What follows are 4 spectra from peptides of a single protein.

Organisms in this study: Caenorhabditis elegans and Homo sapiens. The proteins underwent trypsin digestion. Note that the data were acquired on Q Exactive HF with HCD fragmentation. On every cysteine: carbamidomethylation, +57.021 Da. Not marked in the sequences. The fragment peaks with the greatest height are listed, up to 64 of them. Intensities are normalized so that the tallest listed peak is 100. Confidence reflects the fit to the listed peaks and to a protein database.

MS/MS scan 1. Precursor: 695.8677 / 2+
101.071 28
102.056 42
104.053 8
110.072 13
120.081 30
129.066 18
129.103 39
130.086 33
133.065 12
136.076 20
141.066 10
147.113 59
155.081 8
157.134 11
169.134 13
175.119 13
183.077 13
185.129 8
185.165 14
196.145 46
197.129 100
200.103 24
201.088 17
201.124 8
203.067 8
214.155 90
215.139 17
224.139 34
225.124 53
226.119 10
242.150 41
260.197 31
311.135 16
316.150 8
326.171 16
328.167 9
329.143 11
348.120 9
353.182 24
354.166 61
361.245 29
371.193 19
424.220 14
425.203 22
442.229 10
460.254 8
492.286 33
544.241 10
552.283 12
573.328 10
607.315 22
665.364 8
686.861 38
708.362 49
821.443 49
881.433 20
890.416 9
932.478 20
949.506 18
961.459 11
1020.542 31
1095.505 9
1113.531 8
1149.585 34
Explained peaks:
m/z 147.113: y_1 +K
m/z 260.197: y_2 +L
m/z 361.245: y_3 +T
m/z 492.286: y_4 +M
m/z 607.315: y_5 +D
m/z 708.362: y_6 +T
m/z 821.443: y_7 +L
m/z 949.506: y_8 +Q
m/z 1020.542: y_9 +A
m/z 1149.585: y_10 +E
m/z 242.150: b_2 +QL
m/z 371.193: b_3 +E
m/z 442.229: b_4 +A
m/z 129.103: y_1-H2O
m/z 130.086: y_1-NH3
m/z 932.478: y_8-NH3
m/z 224.139: b_2-H2O
m/z 225.124: b_2-NH3
m/z 353.182: b_3-H2O
m/z 354.166: b_3-NH3
m/z 424.220: b_4-H2O
m/z 425.203: b_4-NH3
m/z 552.283: b_5-H2O
m/z 665.364: b_6-H2O
m/z 881.433: b_8-H2O
m/z 1113.531: b_10-H2O
m/z 101.071: a_1
m/z 214.155: a_2
m/z 686.861: precursor-H2O 2+
m/z 183.077: int. EA-H2O
m/z 197.129: int. LT-H2O
m/z 200.103: int. AQ
m/z 201.088: int. EA
m/z 215.139: int. LT
m/z 311.135: int. EAQ-H2O
m/z 329.143: int. EAQ
m/z 102.056: imm(E)
m/z 104.053: imm(M)
Peptide: QLEAQLTDMTLK
Confidence in the match: 0.99

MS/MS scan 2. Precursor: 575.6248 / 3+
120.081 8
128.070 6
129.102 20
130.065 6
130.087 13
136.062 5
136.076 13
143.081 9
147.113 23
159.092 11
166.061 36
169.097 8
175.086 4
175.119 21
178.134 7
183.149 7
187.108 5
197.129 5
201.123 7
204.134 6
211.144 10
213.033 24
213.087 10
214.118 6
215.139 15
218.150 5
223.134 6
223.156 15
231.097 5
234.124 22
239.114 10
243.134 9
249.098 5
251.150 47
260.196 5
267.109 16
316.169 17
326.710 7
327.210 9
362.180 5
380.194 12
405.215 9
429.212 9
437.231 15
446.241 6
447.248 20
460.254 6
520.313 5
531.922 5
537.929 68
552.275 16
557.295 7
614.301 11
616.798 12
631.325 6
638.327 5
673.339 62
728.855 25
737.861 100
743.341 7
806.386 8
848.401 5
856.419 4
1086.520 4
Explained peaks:
m/z 175.119: y_1 +R
m/z 223.134: y_3 2+ +NR
m/z 631.325: y_5 +GE
m/z 316.169: y_5 2+
m/z 437.231: y_7 2+ +LE
m/z 552.275: y_9 2+ +TE
m/z 616.798: y_10 2+ +E
m/z 673.339: y_11 2+ +L
m/z 737.861: y_12 2+ +E
m/z 806.386: y_13 2+ +H
m/z 537.929: y_13 3+
m/z 251.150: b_2 +IH
m/z 380.194: b_3 +E
m/z 614.301: y_5-NH3
m/z 743.341: y_6-NH3
m/z 856.419: y_7-NH3
m/z 1086.520: y_9-NH3
m/z 728.855: y_12-H2O 2+
m/z 362.180: b_3-H2O
m/z 223.156: a_2
m/z 213.087: int. ET-H2O
m/z 215.139: int. EL-CO
m/z 231.097: int. ET
m/z 239.114: int. HE-CO
m/z 243.134: int. EL
m/z 249.098: int. HE-H2O
m/z 267.109: int. HE
Peptide: IHELETELEGENRR
Confidence in the match: 0.99

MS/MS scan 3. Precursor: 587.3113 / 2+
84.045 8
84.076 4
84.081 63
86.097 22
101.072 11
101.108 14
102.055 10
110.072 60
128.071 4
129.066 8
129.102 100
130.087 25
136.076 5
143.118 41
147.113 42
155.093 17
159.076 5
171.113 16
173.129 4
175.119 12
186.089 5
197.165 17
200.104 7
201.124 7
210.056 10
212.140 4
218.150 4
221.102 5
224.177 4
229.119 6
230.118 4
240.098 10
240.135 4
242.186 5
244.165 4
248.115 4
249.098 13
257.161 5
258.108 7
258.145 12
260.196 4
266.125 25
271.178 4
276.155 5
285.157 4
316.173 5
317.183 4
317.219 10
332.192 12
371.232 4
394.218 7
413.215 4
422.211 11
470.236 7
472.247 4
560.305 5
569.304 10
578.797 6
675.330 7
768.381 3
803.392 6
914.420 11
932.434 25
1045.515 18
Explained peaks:
m/z 147.113: y_1 +K
m/z 260.196: y_2 +L
m/z 317.219: y_3 +G
m/z 560.305: y_5 +NE
m/z 675.330: y_6 +D
m/z 803.392: y_7 +Q
m/z 932.434: y_8 +E
m/z 1045.515: y_9 +I
m/z 242.186: b_2 +KI
m/z 371.232: b_3 +E
m/z 914.420: b_8
m/z 129.102: y_1-H2O
m/z 130.087: y_1-NH3
m/z 224.177: b_2-H2O
m/z 101.108: a_1
m/z 578.797: precursor-NH3 2+
m/z 84.045: imm(E-H2O)
m/z 84.081: imm(K-NH3)
m/z 86.097: imm(L/I)
m/z 101.072: imm(Q)
m/z 102.055: imm(E)
Peptide: KIEQDNEGLK
Confidence in the match: 0.99

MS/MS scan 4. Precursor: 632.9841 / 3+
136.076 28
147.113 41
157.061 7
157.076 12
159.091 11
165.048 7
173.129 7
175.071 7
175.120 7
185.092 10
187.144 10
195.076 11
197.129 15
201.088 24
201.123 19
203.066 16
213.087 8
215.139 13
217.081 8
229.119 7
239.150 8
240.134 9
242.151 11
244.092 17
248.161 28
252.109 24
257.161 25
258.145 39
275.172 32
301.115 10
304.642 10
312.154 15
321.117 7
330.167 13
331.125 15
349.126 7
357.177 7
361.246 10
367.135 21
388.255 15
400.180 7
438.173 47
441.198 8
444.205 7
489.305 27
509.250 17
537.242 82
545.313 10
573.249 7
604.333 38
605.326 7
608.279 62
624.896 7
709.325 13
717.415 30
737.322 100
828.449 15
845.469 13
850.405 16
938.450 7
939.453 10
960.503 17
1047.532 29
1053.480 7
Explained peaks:
m/z 147.113: y_1 +K
m/z 275.172: y_2 +Q
m/z 388.255: y_3 +I
m/z 489.305: y_4 +T
m/z 604.333: y_5 +D
m/z 717.415: y_6 +L
m/z 845.469: y_7 +Q
m/z 960.503: y_8 +D
m/z 1047.532: y_9 +S
m/z 252.109: b_2 +HN
m/z 367.135: b_3 +D
m/z 438.173: b_4 +A
m/z 537.242: b_5 +V
m/z 608.279: b_6 +A
m/z 304.642: b_6 2+
m/z 737.322: b_7 +E
m/z 850.405: b_8 +L
m/z 257.161: y_2-H2O
m/z 258.145: y_2-NH3
m/z 828.449: y_7-NH3
m/z 349.126: b_3-H2O
m/z 509.250: a_5
m/z 709.325: a_7
m/z 173.129: int. LS-CO
m/z 175.071: int. SD-CO
m/z 187.144: int. TI-CO
m/z 197.129: int. TI-H2O
m/z 201.088: int. AE
m/z 201.123: int. LS
m/z 203.066: int. SD
m/z 215.139: int. TI
m/z 217.081: int. DT
m/z 229.119: int. LD
m/z 242.151: int. QL
m/z 244.092: int. DQ
m/z 301.115: int. NDA
m/z 312.154: int. ELS-H2O
m/z 330.167: int. ELS
m/z 331.125: int. SDQ
m/z 357.177: int. DQL
m/z 400.180: int. NDAV
Peptide: HNDAVAELSDQLDTIQK
Confidence in the match: 0.99

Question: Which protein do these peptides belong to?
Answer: MYOsin heavy chain structural genes (myo-5, Q21000, Caenorhabditis elegans).